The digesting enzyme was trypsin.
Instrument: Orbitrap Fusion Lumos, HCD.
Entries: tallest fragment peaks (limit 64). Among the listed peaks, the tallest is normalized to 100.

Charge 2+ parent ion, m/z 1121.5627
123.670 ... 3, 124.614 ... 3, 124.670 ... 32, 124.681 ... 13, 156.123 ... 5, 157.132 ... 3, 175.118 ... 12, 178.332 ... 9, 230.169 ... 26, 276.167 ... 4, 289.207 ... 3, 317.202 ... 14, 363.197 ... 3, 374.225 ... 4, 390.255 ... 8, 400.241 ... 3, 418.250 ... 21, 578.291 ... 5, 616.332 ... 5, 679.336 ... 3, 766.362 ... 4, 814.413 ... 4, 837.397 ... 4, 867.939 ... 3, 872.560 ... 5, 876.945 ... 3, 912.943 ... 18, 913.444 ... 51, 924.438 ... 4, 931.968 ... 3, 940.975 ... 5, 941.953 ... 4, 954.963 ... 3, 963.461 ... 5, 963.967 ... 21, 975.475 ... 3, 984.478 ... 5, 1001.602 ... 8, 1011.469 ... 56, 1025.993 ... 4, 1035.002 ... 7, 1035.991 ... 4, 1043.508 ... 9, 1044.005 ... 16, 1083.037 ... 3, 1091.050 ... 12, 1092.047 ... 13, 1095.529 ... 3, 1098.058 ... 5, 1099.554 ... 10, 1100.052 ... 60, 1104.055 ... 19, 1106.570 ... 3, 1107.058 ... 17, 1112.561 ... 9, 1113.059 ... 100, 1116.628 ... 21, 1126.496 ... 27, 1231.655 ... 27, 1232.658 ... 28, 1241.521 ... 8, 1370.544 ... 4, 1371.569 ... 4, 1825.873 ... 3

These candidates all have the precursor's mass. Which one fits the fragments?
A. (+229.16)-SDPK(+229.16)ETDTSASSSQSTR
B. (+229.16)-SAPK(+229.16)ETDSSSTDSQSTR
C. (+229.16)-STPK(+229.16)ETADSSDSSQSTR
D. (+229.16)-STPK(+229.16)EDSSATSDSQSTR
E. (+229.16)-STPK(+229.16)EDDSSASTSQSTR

The answer is E, (+229.16)-STPK(+229.16)EDDSSASTSQSTR. Per candidate, the matched b and y ions number 10 for A, 6 for B, 12 for C, 14 for D and 19 for E.

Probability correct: 99%
Fragment assignments:
175.118: y1
276.167: y2
363.197: y3
578.291: y5
679.336: y6
766.362: y7
837.397: y8
924.438: y9
1011.469: y10
1126.496: y11
1241.521: y12
912.943: y15²⁺
963.461: y16²⁺
317.202: b1
418.250: b2
872.560: b4
1001.602: b5
1116.628: b6
1231.655: b7
400.241: b2-H2O
975.475: b15-NH3²⁺
1025.993: b16-NH3²⁺
289.207: a1
390.255: a2
1112.561: precursor-H2O²⁺
814.413: int(PK(+229.16)EDD)
230.169: tag ion
1232.658: b7 13C